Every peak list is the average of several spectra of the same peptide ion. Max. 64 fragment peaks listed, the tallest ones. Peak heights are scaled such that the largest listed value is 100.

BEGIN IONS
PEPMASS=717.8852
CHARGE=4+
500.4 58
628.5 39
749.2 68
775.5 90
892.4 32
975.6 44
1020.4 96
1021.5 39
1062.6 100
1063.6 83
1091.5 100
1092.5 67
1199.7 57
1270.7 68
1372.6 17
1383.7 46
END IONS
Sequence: Q[-17.0265]AQVVMHDQAPALIIAHSTVFEPVRK (highly likely)
Elemental formula: C129H206N36O36S
Theoretical neutral mass: 2867.5116 Da
Bonds covered: 11 of 25
Protein match: Dipeptide-binding protein (dppA, P23847)
Residues: 489-514
Protein's organism: Escherichia coli
Assigned peaks:
628.5: y5
749.2: y13 2+
775.5: y6
892.4: b8
975.6: y8
1020.4: b9
1021.5: b9 iso1
1062.6: y9
1063.6: y9 iso1
1091.5: b10
1092.5: b10 iso1
1199.7: y10
1270.7: y11
1372.6: b13
1383.7: y12

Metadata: Sample: Escherichia coli. Precursors were fragmented using HCD. Fragments were measured at unit resolution, so match them within 0.5 m/z.